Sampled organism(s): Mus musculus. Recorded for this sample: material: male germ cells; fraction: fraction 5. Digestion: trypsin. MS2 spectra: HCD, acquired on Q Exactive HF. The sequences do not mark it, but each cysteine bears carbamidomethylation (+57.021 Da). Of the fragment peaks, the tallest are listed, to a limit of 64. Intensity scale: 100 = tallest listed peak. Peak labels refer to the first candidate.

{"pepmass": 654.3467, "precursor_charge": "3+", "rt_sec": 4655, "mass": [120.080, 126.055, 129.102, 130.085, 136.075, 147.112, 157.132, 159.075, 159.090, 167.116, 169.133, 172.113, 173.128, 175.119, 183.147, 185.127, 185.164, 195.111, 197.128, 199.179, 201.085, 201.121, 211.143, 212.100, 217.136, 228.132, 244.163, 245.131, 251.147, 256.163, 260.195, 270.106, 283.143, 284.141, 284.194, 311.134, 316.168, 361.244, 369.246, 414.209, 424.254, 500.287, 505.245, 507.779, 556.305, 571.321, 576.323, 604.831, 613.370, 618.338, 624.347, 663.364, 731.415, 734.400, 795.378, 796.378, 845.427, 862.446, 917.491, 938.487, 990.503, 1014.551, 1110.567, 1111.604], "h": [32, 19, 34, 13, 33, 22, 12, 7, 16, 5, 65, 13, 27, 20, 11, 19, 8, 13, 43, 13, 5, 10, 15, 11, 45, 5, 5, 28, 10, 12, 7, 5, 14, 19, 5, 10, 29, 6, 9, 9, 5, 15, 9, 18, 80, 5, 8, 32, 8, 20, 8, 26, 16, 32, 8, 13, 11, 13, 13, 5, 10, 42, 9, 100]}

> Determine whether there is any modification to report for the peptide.
None to report.

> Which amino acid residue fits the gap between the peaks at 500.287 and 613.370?
Peak-to-peak difference 113.083; matches leucine or isoleucine (L/I), residue mass 113.084.

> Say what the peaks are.
129.102  y1-H2O
130.085  y1-NH3
147.112  y1
217.136  a2
245.131  b2
256.163  internal ALA
260.195  y2
316.168  b3
361.244  y3
369.246  internal LALA
500.287  b5
613.370  b6
663.364  y6
734.400  y7
845.427  y8-NH3

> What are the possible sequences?
  MLALALAESAQQASSQTLK, probability 99%
Probably mixed in: VPPPWLIAMQR/2 at m/z 654.36, with y1 175.119, b2 197.128, y5 618.338, y6 731.415, y8 1014.551, y9 1111.604